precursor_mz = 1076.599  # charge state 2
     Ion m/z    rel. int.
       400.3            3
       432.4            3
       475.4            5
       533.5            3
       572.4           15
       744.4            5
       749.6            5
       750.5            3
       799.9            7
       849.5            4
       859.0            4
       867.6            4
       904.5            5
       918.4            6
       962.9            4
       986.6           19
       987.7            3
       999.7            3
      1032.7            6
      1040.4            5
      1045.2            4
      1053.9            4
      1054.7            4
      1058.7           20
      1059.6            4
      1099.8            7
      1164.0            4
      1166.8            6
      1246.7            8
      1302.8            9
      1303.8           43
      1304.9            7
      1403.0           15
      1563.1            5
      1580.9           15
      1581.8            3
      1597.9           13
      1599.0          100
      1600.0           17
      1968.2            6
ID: ANMTK[Label:13C(6)15N(2)]PVVGFIGGQTAPPGK[Label:13C(6)15N(2)]R[Label:13C(6)15N(4)] [99%]
Modified residues: a heavy SILAC label on K5, a heavy SILAC label on K20 and a heavy SILAC label on R21
Calculated mass: 2151.1833 Da
Matched intensity: 72%
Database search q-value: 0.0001
From protein: Succinate--CoA ligase [ADP-forming] subunit alpha (sucD, P66866)
Protein's organism: Staphylococcus aureus
Observed mass: 2151.183 Da
Annotation: b4-H2O = 400.3, y4 = 475.4, y5 = 572.4, y7 = 744.4, y16 2+ = 799.9, b8 = 849.5, y17-H2O 2+ = 859.0, y10 = 986.6, y10 iso1 = 987.7, y11 = 1099.8, b11 = 1166.8, y12 = 1246.7, y13 = 1303.8, y13 iso1 = 1304.9, y14 = 1403.0, b16 = 1580.9, b16 iso1 = 1581.8, y16 = 1599.0, y16 iso1 = 1600.0, b20 = 1968.2

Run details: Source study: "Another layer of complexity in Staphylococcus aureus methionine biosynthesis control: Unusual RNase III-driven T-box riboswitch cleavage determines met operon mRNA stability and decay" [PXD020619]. Sample source (organism): Staphylococcus aureus subsp. aureus str. Newman. Protease for the digest: trypsin. Low-resolution MS/MS; allow 0.5 m/z on fragment masses.